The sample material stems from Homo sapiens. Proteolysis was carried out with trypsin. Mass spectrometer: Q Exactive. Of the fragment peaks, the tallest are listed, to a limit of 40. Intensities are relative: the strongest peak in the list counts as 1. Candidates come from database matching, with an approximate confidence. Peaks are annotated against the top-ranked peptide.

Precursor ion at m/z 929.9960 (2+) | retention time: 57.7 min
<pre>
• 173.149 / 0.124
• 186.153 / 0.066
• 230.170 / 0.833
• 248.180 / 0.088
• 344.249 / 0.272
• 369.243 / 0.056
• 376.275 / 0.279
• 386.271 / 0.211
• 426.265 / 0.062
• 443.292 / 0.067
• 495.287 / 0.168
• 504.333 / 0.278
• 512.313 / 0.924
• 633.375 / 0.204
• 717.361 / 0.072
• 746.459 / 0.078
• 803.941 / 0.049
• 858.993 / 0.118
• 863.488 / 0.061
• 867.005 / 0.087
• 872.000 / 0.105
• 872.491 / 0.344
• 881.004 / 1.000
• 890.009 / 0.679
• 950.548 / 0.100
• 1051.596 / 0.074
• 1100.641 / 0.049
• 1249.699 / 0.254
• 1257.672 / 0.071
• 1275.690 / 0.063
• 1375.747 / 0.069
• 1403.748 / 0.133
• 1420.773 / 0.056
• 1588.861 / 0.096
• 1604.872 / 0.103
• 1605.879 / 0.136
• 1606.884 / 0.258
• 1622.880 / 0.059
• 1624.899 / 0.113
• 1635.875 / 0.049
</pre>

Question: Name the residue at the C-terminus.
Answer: Lysine, i.e. K.

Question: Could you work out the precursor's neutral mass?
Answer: 1857.977 Da, calculated as (m/z − 1.00728) × 2.

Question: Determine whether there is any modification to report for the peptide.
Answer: Yes. To be listed: a TMT 6/10/11-plex tag on the N-terminus, phosphorylation on S3 and a TMT 6/10/11-plex tag on K12.

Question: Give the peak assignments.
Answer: 230.170: tag ion | 376.275: y1 | 386.271: b1 | 426.265: b2-NH3 | 443.292: b2 | 504.333: y2 | 512.313: b3-H3PO4 | 633.375: y3 | 746.459: y4 | 881.004: prec-H3PO4(2+) | 950.548: y6 | 1051.596: y7 | 1249.699: y9 | 1257.672: b10-H3PO4 | 1375.747: y11-H3PO4

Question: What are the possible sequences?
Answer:
1. [+229.1629]-RGS[+79.9663]PTTGFIEQK[+229.1629] - 98%